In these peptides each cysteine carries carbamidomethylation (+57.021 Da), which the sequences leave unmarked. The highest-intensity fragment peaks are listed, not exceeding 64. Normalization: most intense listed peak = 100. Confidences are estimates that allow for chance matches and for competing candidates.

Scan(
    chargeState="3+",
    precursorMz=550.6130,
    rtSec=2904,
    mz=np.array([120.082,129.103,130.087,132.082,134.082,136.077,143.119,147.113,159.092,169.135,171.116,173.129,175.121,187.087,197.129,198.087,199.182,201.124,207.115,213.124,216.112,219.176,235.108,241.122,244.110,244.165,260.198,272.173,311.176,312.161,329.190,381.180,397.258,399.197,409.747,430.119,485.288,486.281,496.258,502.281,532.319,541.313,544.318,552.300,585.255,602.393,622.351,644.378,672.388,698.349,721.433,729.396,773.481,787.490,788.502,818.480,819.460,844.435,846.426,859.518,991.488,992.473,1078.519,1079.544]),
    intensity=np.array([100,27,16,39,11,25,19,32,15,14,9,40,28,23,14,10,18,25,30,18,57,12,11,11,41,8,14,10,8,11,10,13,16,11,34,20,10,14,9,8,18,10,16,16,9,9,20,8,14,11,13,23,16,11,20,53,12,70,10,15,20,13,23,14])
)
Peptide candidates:
- GWQSLSFDGGAFHLK	0.99
Calculated monoisotopic mass: 1648.7998 Da
Explained intensity: 38%
Cleavages seen: 10 of 14
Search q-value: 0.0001
Organism: Homo sapiens
Stretches of unproven order: G1-W2, Q3-L5, G10-A11
Interpreted peaks: imm F (120.082); y1-H2O (129.103); y1-NH3 (130.087); y1 (147.113); imm W (159.092); a2 (216.112); b2 (244.110); y2 (260.198); y3 (397.258); y9++ (496.258); y4 (544.318); y6 (672.388); y7 (729.396); y8 (844.435); y9 (991.488); y10 (1078.519)

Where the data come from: organism=Homo sapiens. Experimental condition: material: kidney biopsy, formalin-fixed paraffin-embedded; clinical group: focal segmental glomerulosclerosis (children). The enzyme used for digestion was trypsin. Tandem mass spectra were obtained on Q Exactive HF by means of HCD fragmentation.